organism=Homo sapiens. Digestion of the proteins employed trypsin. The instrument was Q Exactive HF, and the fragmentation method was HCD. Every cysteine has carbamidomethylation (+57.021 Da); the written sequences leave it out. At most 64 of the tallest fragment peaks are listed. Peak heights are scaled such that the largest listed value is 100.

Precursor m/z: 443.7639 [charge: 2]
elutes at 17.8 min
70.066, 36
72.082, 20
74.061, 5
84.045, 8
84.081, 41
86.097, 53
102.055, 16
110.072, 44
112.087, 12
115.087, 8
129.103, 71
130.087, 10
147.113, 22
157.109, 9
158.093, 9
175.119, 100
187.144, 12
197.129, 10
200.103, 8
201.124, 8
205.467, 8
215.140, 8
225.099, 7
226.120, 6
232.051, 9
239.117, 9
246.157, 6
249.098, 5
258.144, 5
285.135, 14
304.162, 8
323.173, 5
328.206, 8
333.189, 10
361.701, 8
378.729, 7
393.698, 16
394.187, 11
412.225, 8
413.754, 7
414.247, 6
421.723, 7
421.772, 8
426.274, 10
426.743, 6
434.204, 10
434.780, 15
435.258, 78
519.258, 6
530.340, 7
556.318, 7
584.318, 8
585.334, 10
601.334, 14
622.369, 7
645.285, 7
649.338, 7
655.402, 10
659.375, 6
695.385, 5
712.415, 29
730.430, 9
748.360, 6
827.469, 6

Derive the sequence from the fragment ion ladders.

Converting the precursor at m/z 443.7639 (2+) to neutral mass gives 885.513 Da.

y series read C-terminus first; origin at water plus a proton (19.018):
y1 175.119: +156.101 = R
y? 530.340: +355.221 = a gap that this step does not resolve
y? 659.375: +129.035 = E
y? 730.430: +71.055 = A
Gap from the last y ion to MH+: 156.09 = R

For the b series, read from the N-terminus and start from a proton (1.007):
b? 584.318: +583.311 = a gap that this step does not resolve
b? 712.415: +128.097 = K
Last b ion to whole peptide (MH+, less water): 156.09 = R

From b 584.318, y 530.340 and the neutral mass: 227.13 = a gap (could be A + R, or L/I + N, or Q + V, in either order)

Putting the steps together: RAE<227.13>KR. This is not a full sequence.

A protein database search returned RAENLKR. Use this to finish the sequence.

NL weighs 227.127, for the gap of 227.13.
The peptide's calculated mass is 885.514 Da.

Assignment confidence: 98%
Ions assigned: 175.119 y1 | 435.258 parent-NH3 2+ | 86.097 Imm-L/I | 84.081 Imm-K-NH3 | 712.415 b6 | 102.055 Imm-E | 112.087 Imm-R-NH3 | 157.109 y1-H2O | 730.430 y6 | 158.093 y1-NH3 | 84.045 Imm-E-H2O | 584.318 b5 | 530.340 y4 | 556.318 a5 | 659.375 y5 | 695.385 b6-NH3